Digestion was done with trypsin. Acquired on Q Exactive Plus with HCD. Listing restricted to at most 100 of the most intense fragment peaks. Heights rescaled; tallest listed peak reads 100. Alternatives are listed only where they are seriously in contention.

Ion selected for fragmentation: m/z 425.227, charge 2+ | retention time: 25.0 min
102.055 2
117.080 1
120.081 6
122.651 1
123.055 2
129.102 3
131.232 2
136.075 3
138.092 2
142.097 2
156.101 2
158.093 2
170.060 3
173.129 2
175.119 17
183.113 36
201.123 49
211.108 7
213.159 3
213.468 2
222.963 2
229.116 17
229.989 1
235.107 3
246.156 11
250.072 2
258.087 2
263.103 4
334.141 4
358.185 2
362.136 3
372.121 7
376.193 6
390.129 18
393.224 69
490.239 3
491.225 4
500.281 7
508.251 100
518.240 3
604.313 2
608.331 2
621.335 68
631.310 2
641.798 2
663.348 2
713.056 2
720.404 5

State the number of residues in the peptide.
7 amino acid residues.

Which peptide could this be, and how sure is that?
EVIDFAR
Certainty: very high, 99%

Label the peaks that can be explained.
508.251 -> y4+, 393.224 -> y3+, 621.335 -> y5+, 201.123 -> a2+, 229.116 -> b2+, 175.119 -> y1+, 246.156 -> y2+, 211.108 -> b2-H2O+, 120.081 -> imm. F, 720.404 -> y6+, 491.225 -> y4-NH3+, 263.103 -> int. DF, 334.141 -> int. DFA, 490.239 -> y4-H2O+, 213.159 -> int. VI, 235.107 -> int. DF-CO, 158.093 -> y1-NH3+, 604.313 -> y5-NH3+, 102.055 -> a1+

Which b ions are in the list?
b2.

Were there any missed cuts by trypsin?
None.

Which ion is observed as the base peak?
The signal at m/z 508.251 corresponds to y4+, namely the last 4 residues (DFAR), charge 1+.

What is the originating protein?
Large ribosomal subunit protein mL43 (MRPL43, Q8N983), residues 50 to 56.